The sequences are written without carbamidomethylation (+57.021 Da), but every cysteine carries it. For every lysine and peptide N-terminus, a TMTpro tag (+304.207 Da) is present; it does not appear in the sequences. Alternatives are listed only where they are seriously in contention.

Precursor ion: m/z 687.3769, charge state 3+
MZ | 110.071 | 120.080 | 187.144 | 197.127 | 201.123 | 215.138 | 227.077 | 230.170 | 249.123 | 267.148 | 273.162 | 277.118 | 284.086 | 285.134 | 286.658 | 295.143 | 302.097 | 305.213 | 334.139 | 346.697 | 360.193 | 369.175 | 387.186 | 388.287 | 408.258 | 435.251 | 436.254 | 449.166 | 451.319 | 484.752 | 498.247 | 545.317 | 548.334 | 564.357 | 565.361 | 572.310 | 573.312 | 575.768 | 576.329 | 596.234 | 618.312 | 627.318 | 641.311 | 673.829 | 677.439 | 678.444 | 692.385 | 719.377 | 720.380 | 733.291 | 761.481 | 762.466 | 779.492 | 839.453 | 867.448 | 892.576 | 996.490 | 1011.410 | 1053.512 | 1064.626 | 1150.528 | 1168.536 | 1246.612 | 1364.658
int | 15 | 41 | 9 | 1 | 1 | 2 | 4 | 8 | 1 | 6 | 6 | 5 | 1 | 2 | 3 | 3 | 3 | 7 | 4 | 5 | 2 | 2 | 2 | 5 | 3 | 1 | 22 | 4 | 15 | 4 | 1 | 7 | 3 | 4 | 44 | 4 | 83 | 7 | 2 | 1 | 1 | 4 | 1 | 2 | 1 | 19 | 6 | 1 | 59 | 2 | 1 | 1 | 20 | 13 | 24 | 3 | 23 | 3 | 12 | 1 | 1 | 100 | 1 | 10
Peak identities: {"451.319": "y1 +K", "565.361": "y2 +N", "678.444": "y3 +I", "779.492": "y4 +T", "892.576": "y5 +I", "1064.626": "y7 +GD", "436.254": "b1 +M", "573.312": "b2 +H", "720.380": "b3 +F", "867.448": "b4 +F", "996.490": "b5 +E", "1053.512": "b6 +G", "1168.536": "b7 +D", "641.311": "b8^2+ +I", "548.334": "y2-NH3", "761.481": "y4-H2O", "762.466": "y4-NH3", "1150.528": "b7-H2O", "575.768": "b7-H2O^2+", "1364.658": "b9-H2O", "408.258": "a1", "545.317": "a2", "692.385": "a3", "839.453": "a4", "187.144": "int. IT-CO", "197.127": "int. IT-H2O", "215.138": "int. IT", "249.123": "int. FE-CO", "267.148": "int. FF-CO", "277.118": "int. FE", "284.086": "int. EGD-H2O", "285.134": "int. HF", "295.143": "int. FF", "302.097": "int. EGD", "334.139": "int. FEG", "387.186": "int. GDIT", "449.166": "int. FEGD", "110.071": "immonium H", "120.080": "immonium F", "305.213": "whole tag"}
Proposed sequence: MHFFEGDITINK
Est. probability: 99%
PTMs: only the fixed ones | Molecular formula: C82[13C]14H148N18[15N]4O25S | Backbone bonds with an ion: 11 of 11 | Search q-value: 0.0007 | Measured neutral mass: 2059.109 Da

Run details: The protein sample was treated with trypsin for digestion. MS instrument: Orbitrap Exploris 480. The software merged each recognised isotope cluster into one peak at charge 1.